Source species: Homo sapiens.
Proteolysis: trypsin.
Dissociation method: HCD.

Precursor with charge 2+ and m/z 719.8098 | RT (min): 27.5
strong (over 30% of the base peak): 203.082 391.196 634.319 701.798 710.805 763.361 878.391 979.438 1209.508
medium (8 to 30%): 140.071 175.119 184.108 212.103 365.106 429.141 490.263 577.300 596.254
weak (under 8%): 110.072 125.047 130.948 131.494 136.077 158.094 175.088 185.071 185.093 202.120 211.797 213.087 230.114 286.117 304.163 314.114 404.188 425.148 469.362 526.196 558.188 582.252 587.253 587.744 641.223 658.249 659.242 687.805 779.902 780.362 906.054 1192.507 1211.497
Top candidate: (+43.01)-Q(+0.98)TWTDEGSVSER
Match confidence: 0.98
PTMs: carbamylation on the N-terminus and deamidation on Q1; Formula: C58H87N17O26; Precursor error: +2.9 ppm; Share of listed intensity explained: 49%; Cleavages seen: 9 of 11; Protein: Endoplasmic reticulum aminopeptidase 1 (ERAP1, Q9NZ08); Location: 714-725; Organism: Homo sapiens; Measured neutral mass: 1437.605 Da
Fragment annotation: 175.12 = y1 | 304.16 = y2 | 391.20 = y3 | 490.26 = y4 | 577.30 = y5 | 634.32 = y6 | 763.36 = y7 | 878.39 = y8 | 979.44 = y9 | 158.09 = y1-NH3 | 658.25 = b5-H2O | 710.81 = precursor-H2O++